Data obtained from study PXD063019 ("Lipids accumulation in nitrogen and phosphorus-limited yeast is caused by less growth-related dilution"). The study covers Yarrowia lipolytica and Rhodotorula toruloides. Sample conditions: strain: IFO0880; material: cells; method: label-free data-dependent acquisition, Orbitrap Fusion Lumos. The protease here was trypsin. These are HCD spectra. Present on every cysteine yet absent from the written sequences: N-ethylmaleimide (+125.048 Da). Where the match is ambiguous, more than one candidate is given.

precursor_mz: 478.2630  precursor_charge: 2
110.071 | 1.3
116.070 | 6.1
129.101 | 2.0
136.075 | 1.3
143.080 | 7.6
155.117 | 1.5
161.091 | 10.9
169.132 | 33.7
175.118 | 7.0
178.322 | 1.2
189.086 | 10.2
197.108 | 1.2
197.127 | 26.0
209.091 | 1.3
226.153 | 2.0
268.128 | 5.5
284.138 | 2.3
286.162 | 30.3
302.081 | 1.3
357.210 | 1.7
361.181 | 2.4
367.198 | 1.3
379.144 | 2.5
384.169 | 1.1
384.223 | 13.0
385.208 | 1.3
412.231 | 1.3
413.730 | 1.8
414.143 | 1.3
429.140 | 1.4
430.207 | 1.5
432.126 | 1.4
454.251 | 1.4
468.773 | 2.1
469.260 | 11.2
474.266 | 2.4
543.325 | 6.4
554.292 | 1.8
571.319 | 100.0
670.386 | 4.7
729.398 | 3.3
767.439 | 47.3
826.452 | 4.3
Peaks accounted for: y1 at 175.118, y3 at 361.181, y4 at 474.266, y5 at 571.319, y5++ at 286.162, y6 at 670.386, y7 at 767.439, y7++ at 384.223, b2 at 189.086, b4 at 385.208, y5-NH3 at 554.292, b3-H2O at 268.128, b4-H2O at 367.198, a2 at 161.091, a4 at 357.210, precursor-H2O++ at 469.260, int PV-CO at 169.132, int PV at 197.127
Candidate sequences: {"STPVPLADR": "firm, 99%"}
Modifications: none
Calculated mass: 954.5134 Da
Precursor mass error: -2.1 ppm
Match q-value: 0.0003
Observed mass: 954.511 Da
Stretches of unproven order: S1-T2, A7-D8